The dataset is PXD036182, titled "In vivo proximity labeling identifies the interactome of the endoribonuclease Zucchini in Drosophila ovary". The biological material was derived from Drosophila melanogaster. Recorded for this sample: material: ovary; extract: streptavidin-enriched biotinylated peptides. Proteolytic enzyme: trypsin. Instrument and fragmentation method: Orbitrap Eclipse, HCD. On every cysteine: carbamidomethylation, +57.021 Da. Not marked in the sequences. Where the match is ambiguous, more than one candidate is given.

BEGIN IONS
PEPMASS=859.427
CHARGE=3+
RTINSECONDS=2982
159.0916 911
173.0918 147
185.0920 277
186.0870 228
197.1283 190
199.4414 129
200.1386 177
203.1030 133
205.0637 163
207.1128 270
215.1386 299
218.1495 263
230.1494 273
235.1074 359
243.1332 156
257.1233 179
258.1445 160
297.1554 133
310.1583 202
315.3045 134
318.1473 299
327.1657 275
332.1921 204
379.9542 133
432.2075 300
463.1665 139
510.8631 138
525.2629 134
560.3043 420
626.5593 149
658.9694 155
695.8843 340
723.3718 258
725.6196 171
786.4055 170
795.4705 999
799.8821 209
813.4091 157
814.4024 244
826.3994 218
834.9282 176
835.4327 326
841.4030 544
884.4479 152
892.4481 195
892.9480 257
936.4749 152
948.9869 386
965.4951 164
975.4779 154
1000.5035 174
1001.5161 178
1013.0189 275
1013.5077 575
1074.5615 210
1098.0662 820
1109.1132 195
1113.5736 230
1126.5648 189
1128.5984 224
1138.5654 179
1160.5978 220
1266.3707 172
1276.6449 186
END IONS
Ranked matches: {"AYM(ox)GLQIDYDLRGDYILEVNAK": "high"}
Modified residues: oxidation on M3 | Chemical formula: C115H178N28O37S | Calculated monoisotopic mass: 2575.2628 Da | Explained intensity: 29% | Bond coverage: 10 of 21 | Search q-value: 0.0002 | Residues the ladder does not order: A1-Y2, G4-L5, Y9-D10, L11-L17, E18-V19, A21-K22
Peak identities: 218.1495 y2 | 332.1921 y3 | 560.3043 y5 | 695.8843 y12++ | 834.9282 y14++ | 892.4481 y15++ | 948.9869 y16++ | 1013.0189 y17++ | 1098.0662 y19++ | 235.1074 b2 | 200.1386 y2-H2O | 207.1128 a2 | 318.1473 internal M(ox)GL | 835.4327 y14++ M+1 | 892.9480 y15++ M+1